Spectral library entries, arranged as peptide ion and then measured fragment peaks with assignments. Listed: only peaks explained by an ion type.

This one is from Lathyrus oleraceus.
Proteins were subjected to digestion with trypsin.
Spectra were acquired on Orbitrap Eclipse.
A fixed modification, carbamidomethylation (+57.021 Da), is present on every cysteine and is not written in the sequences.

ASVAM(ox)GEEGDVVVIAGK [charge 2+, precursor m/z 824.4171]
129.102|12 = y1-H2O
147.113|8 = y1
204.134|25 = y2
219.080|12 = internal AM(ox)
240.134|47 = b3-H2O
258.145|11 = b3
275.172|55 = y3
329.183|19 = b4
334.106|7 = internal M(ox)GE
388.256|48 = y4
412.221|7 = b5-CH4SO
476.220|7 = b5
487.325|30 = y5
586.393|15 = y6
660.331|9 = y13++
663.849|11 = y14-CH4SO++
685.463|12 = y7
695.852|11 = y14++
792.417|21 = p-CH4SO++
857.509|39 = y9
986.552|43 = y10
1062.449|6 = b11
1115.595|17 = y11
1154.596|6 = y12-H2O
1172.617|100 = y12
1255.652|14 = y13-CH4SO
1319.651|27 = y13
1326.689|7 = y14-CH4SO
1390.687|13 = y14
Confidence in the match: very strong, 99%

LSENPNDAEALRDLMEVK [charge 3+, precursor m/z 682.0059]
129.102|8 = y1-H2O
130.086|8 = y1-NH3
147.113|12 = y1
173.129|16 = a2
183.113|10 = b2-H2O
199.072|6 = internal SE-H2O
201.124|13 = b2
217.082|8 = internal SE
246.182|22 = y2
312.156|12 = b3-H2O
327.131|8 = internal PND
331.126|8 = internal SEN
619.353|10 = y5
637.844|11 = y11++
752.380|11 = y13++
792.395|7 = y14-NH3++
800.906|82 = y14++
801.408|100 = y14++ iso1
849.416|5 = y15-NH3++
849.917|7 = y15-NH3++ iso1
857.927|23 = y15++
858.429|31 = y15++ iso1
913.441|5 = y16-H2O++
913.942|10 = y16-NH3++
922.449|15 = y16++
922.950|22 = y16++ iso1
965.965|21 = y17++
966.465|38 = y17++ iso1
1274.677|6 = y11
Confidence in the match: very strong, 99%

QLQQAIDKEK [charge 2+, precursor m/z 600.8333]
101.071|10 = a1
129.102|19 = y1-H2O
130.086|9 = y1-NH3
147.113|13 = y1
214.155|36 = a2
224.140|14 = b2-H2O
225.124|11 = b2-NH3
242.150|15 = b2
244.129|7 = internal DK
258.145|12 = y2-H2O
276.156|12 = y2
352.199|9 = y6++
353.182|26 = b3-NH3
370.209|13 = b3
404.251|29 = y3
471.257|14 = y8-H2O++
471.749|15 = y8-NH3++
480.260|10 = y8++
481.241|14 = b4-NH3
518.775|7 = b9-H2O++
519.278|31 = y4
551.295|8 = b5-H2O
552.278|17 = b5-NH3
591.828|100 = p-H2O++
592.320|73 = p-NH3++
632.362|23 = y5
703.399|43 = y6
779.405|13 = b7-H2O
813.440|9 = y7-H2O
814.430|24 = y7-NH3
831.456|25 = y7
941.504|9 = y8-H2O
942.489|26 = y8-NH3
959.515|27 = y8
Confidence in the match: very strong, 99%

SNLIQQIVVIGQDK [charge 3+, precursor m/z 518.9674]
129.102|9 = y1-H2O
147.113|8 = y1
202.082|35 = b2
242.151|7 = internal IQ
257.125|8 = internal QQ
262.140|18 = y2
301.115|6 = internal GQD
315.167|38 = b3
370.209|11 = internal IQQ
372.189|6 = y3-H2O
373.173|7 = y3-NH3
400.256|6 = a4
414.199|7 = internal IGQD
428.251|24 = b4
447.221|70 = y4
483.292|7 = internal LIQQ
539.284|7 = b5-NH3
555.321|8 = y10-H2O++
556.309|16 = b5
560.305|73 = y5
659.374|100 = y6
666.358|6 = b6-H2O
667.342|15 = b6-NH3
684.369|35 = b6
758.442|74 = y7
780.426|9 = b7-NH3
797.451|20 = b7
871.523|11 = y8
999.582|6 = y9
Confidence in the match: very strong, 99%

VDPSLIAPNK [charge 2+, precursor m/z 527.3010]
84.080|9 = immonium K-NH3
86.096|14 = immonium L/I
129.101|17 = y1-H2O
130.086|6 = y1-NH3
147.112|10 = y1
157.096|14 = internal PS-CO
167.081|8 = internal PS-H2O
169.097|18 = internal AP
185.092|24 = internal PS
187.107|21 = a2
201.123|5 = internal SL
212.102|6 = internal PN
215.102|17 = b2
261.156|7 = y2
280.165|17 = internal PSL-H2O
298.176|15 = internal PSL
340.199|5 = y3-H2O
341.182|5 = y3-NH3
358.208|66 = y3
411.252|11 = y8-H2O++
420.253|100 = y8++
429.245|44 = y4
482.297|10 = internal PSLIA
542.330|38 = y5
655.414|36 = y6
742.446|55 = y7
839.498|50 = y8
954.531|5 = y9
Confidence in the match: very strong, 99%

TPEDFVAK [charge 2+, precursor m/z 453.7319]
84.044|22 = immonium E-H2O
84.080|54 = immonium K-NH3
102.054|9 = immonium E
120.080|35 = immonium F
129.101|57 = y1-H2O
130.085|31 = y1-NH3
147.112|40 = y1
171.112|30 = a2
199.107|20 = b2
200.139|7 = y2-H2O
218.149|31 = y2
227.102|11 = internal PE
317.218|8 = y3
342.129|22 = internal PED
392.145|13 = internal EDF
403.208|100 = y7++
464.287|12 = y4
489.198|20 = internal PEDF
579.314|24 = y5
588.267|9 = internal PEDFV
690.344|7 = y6-H2O
708.357|44 = y6
805.409|17 = y7
Confidence in the match: very strong, 99%